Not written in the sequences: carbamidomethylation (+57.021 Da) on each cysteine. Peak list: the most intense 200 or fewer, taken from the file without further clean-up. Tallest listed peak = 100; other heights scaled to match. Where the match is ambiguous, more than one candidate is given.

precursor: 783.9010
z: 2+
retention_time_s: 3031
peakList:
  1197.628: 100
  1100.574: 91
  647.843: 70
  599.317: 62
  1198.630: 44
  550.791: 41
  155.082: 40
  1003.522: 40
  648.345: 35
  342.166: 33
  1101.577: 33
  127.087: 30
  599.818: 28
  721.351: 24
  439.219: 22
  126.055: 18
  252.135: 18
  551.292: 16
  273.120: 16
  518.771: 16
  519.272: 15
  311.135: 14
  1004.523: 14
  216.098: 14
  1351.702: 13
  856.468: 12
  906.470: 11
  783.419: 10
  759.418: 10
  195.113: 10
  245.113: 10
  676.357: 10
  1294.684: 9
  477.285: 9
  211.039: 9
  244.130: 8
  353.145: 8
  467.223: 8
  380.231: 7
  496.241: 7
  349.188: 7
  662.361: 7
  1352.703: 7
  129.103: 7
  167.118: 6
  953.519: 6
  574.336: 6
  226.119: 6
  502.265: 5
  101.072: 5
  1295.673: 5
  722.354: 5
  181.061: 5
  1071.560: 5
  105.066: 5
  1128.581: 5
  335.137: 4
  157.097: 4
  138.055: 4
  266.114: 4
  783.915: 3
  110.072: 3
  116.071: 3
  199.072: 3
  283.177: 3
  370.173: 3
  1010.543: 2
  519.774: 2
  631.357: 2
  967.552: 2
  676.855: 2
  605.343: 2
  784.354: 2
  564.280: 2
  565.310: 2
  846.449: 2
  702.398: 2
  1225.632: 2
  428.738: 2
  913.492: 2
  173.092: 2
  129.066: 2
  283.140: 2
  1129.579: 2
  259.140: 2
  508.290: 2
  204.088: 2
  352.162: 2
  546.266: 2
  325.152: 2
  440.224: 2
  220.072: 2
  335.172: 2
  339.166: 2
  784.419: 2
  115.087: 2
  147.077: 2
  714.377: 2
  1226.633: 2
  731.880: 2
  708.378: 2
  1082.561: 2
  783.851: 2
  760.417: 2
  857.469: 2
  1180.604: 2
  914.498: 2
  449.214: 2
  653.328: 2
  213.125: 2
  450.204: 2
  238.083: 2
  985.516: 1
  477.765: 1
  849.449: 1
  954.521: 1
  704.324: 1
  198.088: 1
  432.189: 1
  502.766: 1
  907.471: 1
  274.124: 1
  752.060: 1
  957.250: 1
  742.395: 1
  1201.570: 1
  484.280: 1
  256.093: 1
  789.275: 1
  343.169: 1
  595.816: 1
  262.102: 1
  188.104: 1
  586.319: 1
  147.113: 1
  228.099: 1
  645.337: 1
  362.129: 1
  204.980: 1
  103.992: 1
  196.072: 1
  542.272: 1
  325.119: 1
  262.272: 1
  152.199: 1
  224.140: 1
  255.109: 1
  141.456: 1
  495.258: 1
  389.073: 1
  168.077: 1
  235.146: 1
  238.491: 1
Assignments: y2 (245.113); y3 (342.166); y4 (439.219); y5 (496.241); y7 (721.351); y8 (849.449); y9 (906.470); y10 (1003.522); y10 2+ (502.265); y11 (1100.574); y11 2+ (550.791); y12 (1197.628); y12 2+ (599.317); y13 (1294.684); y13 2+ (647.843); y14 (1351.702); y14 2+ (676.357); b2 (216.098); b3 (273.120); b4 (370.173); b5 (467.223); b6 (564.280); b9 (846.449); b11 (1071.560); b12 (1128.581); b13 (1225.632); y7-NH3 (704.324); y11-NH3 2+ (542.272); y12-NH3 (1180.604); b2-H2O (198.088); b2-NH3 (199.072); b3-H2O (255.109); b3-NH3 (256.093); b4-H2O (352.162); b4-NH3 (353.145); b5-H2O (449.214); b5-NH3 (450.204); b6-H2O (546.266); b14-NH3 2+ (653.328); a2 (188.104); internal GP-CO (127.087); internal GP (155.082); internal PP-CO (167.118); internal PP (195.113); internal PQ (226.119); internal GPP (252.135); internal QGP (283.140); internal PGK (283.177); internal GPPP (349.188); internal PPGK (380.231); internal PPPGK (477.285); internal PGKPQ (508.290); internal PGKPQG (565.310); internal PPPPGK (574.336); internal PPGKPQ (605.343); imm(Q) (101.072); b3 M+1 (274.124); y3 M+1 (343.169); y4 M+1 (440.224); y10 2+ M+1 (502.766); y11 2+ M+1 (551.292); y12 2+ M+1 (599.818); y13 2+ M+1 (648.345); y14 2+ M+1 (676.855); y7 M+1 (722.354); y9 M+1 (907.471); y10 M+1 (1004.523); y11 M+1 (1101.577); b12 M+1 (1129.579); y12 M+1 (1198.630); b13 M+1 (1226.633); y14 M+1 (1352.703)
Best hit: SQGPPPPGKPQGPPPQ[Deamidated]
Posterior probability: 0.99
Lower-ranked matches: none
Chemical formula: C70H107N19O22
Calculated monoisotopic mass: 1565.7838 Da
Backbone bonds with an ion: 12 of 15
Neutral mass: 1565.787 Da
Residues whose order the peaks leave open: S1-Q2, P10-Q11, P15-Q16

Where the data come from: Species sampled: Homo sapiens. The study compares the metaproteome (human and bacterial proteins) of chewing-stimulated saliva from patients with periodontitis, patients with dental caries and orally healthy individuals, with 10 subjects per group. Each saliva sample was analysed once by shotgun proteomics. Experimental condition: material: stimulated saliva; extract: LysC and trypsin digest; method: nano-LC C18 reversed phase, Q Exactive HF, top12 DDA HCD. Dissociation method: HCD.